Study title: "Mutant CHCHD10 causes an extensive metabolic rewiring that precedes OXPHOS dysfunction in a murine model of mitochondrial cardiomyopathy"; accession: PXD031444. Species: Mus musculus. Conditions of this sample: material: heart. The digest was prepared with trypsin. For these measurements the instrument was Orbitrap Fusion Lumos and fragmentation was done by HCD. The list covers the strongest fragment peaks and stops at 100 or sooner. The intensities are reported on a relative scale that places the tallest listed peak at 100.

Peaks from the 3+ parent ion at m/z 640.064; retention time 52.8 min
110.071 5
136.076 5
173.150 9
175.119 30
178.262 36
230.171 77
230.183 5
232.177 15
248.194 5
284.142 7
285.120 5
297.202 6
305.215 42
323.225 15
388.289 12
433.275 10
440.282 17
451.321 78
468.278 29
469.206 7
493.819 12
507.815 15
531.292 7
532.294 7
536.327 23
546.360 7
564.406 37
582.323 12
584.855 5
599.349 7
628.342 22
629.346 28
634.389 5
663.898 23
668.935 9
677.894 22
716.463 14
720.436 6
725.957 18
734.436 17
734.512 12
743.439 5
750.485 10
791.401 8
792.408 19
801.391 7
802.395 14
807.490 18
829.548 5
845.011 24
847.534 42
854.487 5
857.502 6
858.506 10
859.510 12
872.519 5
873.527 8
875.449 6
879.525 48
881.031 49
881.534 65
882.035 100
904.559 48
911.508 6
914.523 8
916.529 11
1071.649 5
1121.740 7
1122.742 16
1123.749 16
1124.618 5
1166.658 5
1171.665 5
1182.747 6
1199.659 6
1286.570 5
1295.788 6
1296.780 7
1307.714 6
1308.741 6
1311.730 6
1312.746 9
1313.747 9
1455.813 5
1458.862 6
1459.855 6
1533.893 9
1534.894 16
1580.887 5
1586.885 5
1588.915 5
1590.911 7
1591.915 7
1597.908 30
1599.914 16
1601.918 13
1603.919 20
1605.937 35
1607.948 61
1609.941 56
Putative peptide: [TMTpro]-YNK[TMTpro]GPWLK[TMTpro] (0.99)
Elemental formula: C73[13C]21H147N15[15N]6O20 | Share of listed intensity explained: 26% | Bond coverage: 7 of 7 | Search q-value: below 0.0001 | Protein's organism: Mus musculus | Neutral mass: 1917.170 Da
Explained peaks: 451.321 [y1] | 564.406 [y2] | 750.485 [y3] | 847.534 [y4] | 904.559 [y5] | 668.935 [y6²⁺] | 725.957 [y7²⁺] | 468.278 [b1] | 582.323 [b2] | 507.815 [b3²⁺] | 1071.649 [b4] | 536.327 [b4²⁺] | 584.855 [b5²⁺] | 677.894 [b6²⁺] | 734.436 [b7²⁺] | 440.282 [a1] | 634.389 [prec-NH3³⁺] | 136.076 [imm Y] | 305.215 [whole tag]